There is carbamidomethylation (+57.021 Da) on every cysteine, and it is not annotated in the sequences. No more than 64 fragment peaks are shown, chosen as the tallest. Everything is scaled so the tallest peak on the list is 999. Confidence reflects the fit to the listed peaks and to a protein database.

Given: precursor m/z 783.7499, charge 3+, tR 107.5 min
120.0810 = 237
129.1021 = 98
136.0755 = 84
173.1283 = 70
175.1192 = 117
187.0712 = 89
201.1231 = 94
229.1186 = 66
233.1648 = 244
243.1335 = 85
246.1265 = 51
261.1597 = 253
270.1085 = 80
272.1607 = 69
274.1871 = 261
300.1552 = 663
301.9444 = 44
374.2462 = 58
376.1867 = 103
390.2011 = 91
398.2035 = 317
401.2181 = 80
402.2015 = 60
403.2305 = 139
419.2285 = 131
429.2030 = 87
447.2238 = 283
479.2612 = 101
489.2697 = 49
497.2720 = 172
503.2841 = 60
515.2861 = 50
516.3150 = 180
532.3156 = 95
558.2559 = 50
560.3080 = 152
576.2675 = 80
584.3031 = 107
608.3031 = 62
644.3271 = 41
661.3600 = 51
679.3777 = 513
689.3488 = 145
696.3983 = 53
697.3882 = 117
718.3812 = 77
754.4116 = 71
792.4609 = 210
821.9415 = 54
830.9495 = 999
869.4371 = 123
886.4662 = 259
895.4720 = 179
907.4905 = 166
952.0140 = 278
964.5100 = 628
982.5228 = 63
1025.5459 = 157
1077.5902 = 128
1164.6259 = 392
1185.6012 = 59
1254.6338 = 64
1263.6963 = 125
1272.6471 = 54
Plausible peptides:
  ADLFLEPGDKVSIGDIYLEVR, probability 99%
Modifications: none
Calculated mass: 2348.2264 Da
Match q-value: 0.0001
Order not fixed by the main ion series: A1-D2, P7-D9
Fragment ions: imm(F) at 120.0810 | imm(Y) at 136.0755 | internal SI-CO at 173.1283 | y1 at 175.1192 | b2 at 187.0712 | internal SI at 201.1231 | internal DL at 229.1186 | internal LF-CO at 233.1648 | internal LE at 243.1335 | internal LF at 261.1597 | internal PGD at 270.1085 | a3 at 272.1607 | y2 at 274.1871 | b3 at 300.1552 | internal LFL at 374.2462 | internal DLF at 376.1867 | internal FLE at 390.2011 | internal PGDK at 398.2035 | y3 at 403.2305 | a4 at 419.2285 | b4 at 447.2238 | internal DLFL at 489.2697 | internal PGDKV at 497.2720 | internal LFLE at 503.2841 | y4 at 516.3150 | a5 at 532.3156 | b5 at 560.3080 | b11-H2O 2+ at 584.3031 | y5-H2O at 661.3600 | y5 at 679.3777 | b6 at 689.3488 | y12 2+ at 696.3983 | y6 at 792.4609 | y15-H2O 2+ at 821.9415 | y15 2+ at 830.9495 | y16-H2O 2+ at 886.4662 | y16 2+ at 895.4720 | y7 at 907.4905 | y17 2+ at 952.0140 | y8 at 964.5100 | y18 2+ at 1025.5459 | y9 at 1077.5902 | y10 at 1164.6259 | b12-H2O at 1254.6338 | y11 at 1263.6963 | b12 at 1272.6471

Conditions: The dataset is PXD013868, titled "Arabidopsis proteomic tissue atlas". This sample is of Arabidopsis thaliana origin. Recorded for this sample: strain: Columbia-0; genotype: wild type. Digested with trypsin. MS2 spectra: HCD, acquired on Q Exactive HF.